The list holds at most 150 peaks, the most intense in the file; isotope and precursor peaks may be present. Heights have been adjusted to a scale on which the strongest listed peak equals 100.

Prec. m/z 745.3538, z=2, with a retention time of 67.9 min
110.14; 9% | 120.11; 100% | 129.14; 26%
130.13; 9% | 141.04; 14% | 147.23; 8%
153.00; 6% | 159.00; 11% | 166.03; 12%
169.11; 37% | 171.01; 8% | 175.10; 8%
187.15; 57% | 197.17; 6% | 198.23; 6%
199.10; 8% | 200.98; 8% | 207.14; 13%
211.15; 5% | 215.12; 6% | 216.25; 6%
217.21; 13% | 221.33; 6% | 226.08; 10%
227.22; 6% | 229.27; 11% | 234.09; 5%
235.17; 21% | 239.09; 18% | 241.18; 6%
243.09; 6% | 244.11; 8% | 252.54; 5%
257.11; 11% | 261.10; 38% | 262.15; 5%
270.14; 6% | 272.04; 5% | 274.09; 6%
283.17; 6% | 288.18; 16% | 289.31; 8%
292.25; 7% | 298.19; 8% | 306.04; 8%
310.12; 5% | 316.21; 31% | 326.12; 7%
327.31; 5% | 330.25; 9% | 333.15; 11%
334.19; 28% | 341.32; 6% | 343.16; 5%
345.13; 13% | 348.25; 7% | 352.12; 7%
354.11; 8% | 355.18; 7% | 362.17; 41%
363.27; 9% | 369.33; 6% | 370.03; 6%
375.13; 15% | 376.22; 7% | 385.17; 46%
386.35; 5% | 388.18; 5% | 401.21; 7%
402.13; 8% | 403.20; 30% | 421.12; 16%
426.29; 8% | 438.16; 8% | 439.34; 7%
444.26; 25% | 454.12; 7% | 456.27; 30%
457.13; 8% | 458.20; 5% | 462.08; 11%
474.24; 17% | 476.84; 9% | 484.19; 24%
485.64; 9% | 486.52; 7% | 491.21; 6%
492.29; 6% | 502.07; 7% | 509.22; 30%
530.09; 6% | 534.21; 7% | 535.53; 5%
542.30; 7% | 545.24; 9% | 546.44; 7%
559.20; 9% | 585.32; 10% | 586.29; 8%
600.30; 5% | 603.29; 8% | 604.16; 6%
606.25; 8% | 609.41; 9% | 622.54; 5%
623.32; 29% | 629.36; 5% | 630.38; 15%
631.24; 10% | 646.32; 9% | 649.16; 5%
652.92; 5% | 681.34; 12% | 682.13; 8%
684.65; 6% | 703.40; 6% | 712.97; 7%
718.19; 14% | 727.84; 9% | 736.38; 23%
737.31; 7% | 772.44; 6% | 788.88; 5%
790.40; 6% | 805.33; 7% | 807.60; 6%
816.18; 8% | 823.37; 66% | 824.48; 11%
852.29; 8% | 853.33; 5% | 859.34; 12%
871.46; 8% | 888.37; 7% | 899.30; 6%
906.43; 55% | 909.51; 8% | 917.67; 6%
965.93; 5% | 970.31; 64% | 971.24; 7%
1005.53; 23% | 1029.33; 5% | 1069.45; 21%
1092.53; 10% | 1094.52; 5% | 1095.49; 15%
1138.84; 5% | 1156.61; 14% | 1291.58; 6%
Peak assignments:
m/z 261.10: y2
m/z 362.17: y3
m/z 509.22: y4
m/z 623.32: y5
m/z 736.38: y6
m/z 823.37: y7
m/z 970.31: y8
m/z 1069.45: y9
m/z 1156.61: y10
m/z 187.15: b2
m/z 334.19: b3
m/z 421.12: b4
m/z 129.14: y1-H2O
m/z 243.09: y2-H2O
m/z 244.11: y2-NH3
m/z 345.13: y3-NH3
m/z 491.21: y4-H2O
m/z 606.25: y5-NH3
m/z 805.33: y7-H2O
m/z 169.11: b2-H2O
m/z 316.21: b3-H2O
m/z 649.16: b6-H2O
m/z 159.00: a2
m/z 306.04: a3
m/z 403.20: b4-H2O or y7-H2O++
m/z 120.11: Imm-F
m/z 363.27: y3 isotope
m/z 737.31: y6 isotope
m/z 824.48: y7 isotope
m/z 971.24: y8 isotope
Suggested sequence: EGFSVM(ox)SLNFTNK
Chance of being right: 99%
Mods: oxidation on M6
Matched intensity: 41%
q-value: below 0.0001
Protein: Uncharacterized protein (SPN3US_0099, G5DEJ2)
Order taken from the database: E1-G2, N12-K13

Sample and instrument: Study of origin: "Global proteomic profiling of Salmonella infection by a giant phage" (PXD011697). The biological material was derived from Salmonella phage SPN3US. The sample: material: cells; medium: M9CA medium with glucose. Digestion: trypsin. Instrument for these spectra: Orbitrap Fusion Lumos. Low-resolution MS/MS; allow 0.5 m/z on fragment masses.